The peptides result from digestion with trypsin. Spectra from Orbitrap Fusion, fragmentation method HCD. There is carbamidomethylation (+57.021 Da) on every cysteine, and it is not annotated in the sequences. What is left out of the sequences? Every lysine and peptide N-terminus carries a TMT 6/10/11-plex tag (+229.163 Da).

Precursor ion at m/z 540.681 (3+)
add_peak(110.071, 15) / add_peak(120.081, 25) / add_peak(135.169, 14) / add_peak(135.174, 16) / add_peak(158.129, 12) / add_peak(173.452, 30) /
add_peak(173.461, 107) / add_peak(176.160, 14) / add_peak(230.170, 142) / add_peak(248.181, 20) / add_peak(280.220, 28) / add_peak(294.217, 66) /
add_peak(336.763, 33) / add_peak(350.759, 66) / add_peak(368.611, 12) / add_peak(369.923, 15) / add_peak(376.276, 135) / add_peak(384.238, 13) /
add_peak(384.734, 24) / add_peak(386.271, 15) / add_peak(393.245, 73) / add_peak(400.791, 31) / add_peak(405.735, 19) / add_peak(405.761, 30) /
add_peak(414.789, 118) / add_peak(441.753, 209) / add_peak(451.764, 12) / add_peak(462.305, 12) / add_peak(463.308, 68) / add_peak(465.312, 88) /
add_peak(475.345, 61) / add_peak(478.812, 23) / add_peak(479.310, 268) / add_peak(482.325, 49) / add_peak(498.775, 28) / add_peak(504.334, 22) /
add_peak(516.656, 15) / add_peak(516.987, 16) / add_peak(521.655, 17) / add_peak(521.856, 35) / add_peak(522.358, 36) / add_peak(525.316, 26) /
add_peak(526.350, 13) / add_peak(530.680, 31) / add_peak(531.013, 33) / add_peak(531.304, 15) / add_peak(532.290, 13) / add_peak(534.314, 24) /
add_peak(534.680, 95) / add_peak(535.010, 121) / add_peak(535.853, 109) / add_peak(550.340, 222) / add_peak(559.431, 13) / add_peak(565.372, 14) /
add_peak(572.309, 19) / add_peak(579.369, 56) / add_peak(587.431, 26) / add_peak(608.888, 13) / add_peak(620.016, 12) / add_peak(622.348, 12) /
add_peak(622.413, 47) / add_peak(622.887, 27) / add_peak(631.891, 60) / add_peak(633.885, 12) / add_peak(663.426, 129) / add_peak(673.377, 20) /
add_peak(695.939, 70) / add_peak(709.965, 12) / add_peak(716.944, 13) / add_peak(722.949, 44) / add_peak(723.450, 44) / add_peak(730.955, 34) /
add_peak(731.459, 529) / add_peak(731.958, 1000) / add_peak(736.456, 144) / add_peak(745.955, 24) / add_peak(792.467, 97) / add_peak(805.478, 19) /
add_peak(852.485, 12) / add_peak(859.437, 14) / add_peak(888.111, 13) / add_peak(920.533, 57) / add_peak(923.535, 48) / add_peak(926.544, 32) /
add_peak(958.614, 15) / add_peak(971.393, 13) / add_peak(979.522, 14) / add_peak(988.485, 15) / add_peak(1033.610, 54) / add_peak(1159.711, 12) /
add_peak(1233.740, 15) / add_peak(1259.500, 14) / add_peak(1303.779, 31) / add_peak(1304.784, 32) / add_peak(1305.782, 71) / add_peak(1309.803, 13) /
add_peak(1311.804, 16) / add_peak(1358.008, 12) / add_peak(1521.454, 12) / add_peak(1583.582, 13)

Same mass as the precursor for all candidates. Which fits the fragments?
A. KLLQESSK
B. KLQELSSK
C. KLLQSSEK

B

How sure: very high, 99%
Peak assignments: 230.170: cleaved tag, 294.217: b1++, 350.759: b2++, 376.276: y1, 414.789: b3++, 451.764: y6-H2O++, 463.308: y2, 479.310: b4++, 534.680: prec-H2O+++, 535.010: prec-NH3+++, 535.853: b5++, 550.340: y3, 559.431: a1, 579.369: b6++, 587.431: b1, 622.887: b7++, 663.426: y4, 792.467: y5, 920.533: y6, 1033.610: y7